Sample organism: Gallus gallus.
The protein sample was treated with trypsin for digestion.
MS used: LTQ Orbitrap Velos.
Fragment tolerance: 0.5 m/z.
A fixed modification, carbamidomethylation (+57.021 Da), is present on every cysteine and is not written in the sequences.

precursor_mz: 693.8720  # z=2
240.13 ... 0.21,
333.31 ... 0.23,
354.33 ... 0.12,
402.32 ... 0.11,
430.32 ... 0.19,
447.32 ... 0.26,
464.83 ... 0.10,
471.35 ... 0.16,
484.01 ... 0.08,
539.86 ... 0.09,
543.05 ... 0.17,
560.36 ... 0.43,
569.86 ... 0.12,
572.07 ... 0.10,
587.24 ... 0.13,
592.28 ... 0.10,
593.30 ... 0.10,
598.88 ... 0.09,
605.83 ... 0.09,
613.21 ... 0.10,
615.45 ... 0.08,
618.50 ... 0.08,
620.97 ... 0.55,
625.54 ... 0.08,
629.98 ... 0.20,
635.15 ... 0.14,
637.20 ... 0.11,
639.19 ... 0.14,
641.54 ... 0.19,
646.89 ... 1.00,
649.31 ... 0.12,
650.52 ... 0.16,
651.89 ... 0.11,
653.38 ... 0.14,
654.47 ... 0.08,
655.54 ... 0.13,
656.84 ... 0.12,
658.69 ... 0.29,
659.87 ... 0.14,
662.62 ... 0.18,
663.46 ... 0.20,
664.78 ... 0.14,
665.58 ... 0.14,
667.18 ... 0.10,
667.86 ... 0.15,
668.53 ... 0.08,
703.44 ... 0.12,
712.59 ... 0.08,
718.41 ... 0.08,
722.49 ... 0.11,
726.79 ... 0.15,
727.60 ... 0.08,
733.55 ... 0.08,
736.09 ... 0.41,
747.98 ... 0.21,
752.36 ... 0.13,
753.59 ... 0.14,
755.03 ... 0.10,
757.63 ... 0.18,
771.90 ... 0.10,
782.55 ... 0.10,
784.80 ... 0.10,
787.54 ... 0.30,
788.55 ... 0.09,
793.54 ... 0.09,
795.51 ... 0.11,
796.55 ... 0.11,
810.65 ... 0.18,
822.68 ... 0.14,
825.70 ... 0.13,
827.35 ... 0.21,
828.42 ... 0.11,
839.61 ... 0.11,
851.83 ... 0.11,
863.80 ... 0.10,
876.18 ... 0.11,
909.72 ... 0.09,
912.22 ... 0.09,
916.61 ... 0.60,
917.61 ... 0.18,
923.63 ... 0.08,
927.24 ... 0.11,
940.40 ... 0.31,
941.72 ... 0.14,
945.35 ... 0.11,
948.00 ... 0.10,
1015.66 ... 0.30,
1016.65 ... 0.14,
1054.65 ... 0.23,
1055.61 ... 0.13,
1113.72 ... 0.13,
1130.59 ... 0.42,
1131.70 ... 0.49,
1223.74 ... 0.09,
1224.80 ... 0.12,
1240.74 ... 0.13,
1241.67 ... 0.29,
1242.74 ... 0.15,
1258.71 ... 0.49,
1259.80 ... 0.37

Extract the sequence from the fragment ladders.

At charge 2+, a precursor m/z of 693.8720 gives a neutral mass of 1385.729 Da.

y series | from C-terminus | start H2O + H+ (19.018):
y2 333.31: +314.29 = a gap, perhaps K/Q + W
y3 447.32: +114.01 = N
y4 560.36: +113.04 = L/I
y6 787.54: +227.18 = a gap, perhaps A + R, or K/Q + V, or L/I + N
y7 916.61: +129.07 = E
y8 1015.66: +99.05 = V
y9 1130.59: +114.93 = D
y10 1258.71: +128.12 = K/Q
Taking the last y ion from MH+ leaves 128.03 = K/Q

b series, N-terminal end first, starting from the mass of a proton (1.007):
b? 471.35: +470.34 = a gap that this step does not resolve
b? 1054.65: +583.30 = a gap that this step does not resolve
b? 1240.74: +186.09 = W
Remainder from the last b ion to MH+ minus water: 127.99 = K/Q

Putting the steps together: (K/Q)(K/Q)DVE[227.18 Da]LNW(K/Q). This is not a full sequence. I and L are not distinguished.

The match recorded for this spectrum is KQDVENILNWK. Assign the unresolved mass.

NI weighs 227.127, for the gap of 227.18.
The whole peptide comes to 1385.730 Da, against 1385.729 measured.

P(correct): 99%
Fragment ions:
b2-NH3	240.13
y2	333.31
b3-H2O	354.33
y3-NH3	430.32
y3	447.32
b4	471.35
y4	560.36
b10^2 or y10-H2O^2	620.97
y10^2	629.98
y6	787.54
y6 M+1	788.55
y7	916.61
y7 M+1	917.61
y8	1015.66
y8 M+1	1016.65
b9	1054.65
b9 M+1	1055.61
y9	1130.59
b10	1240.74
y10-NH3	1241.67
y10-NH3 M+1	1242.74
y10	1258.71
y10 M+1	1259.80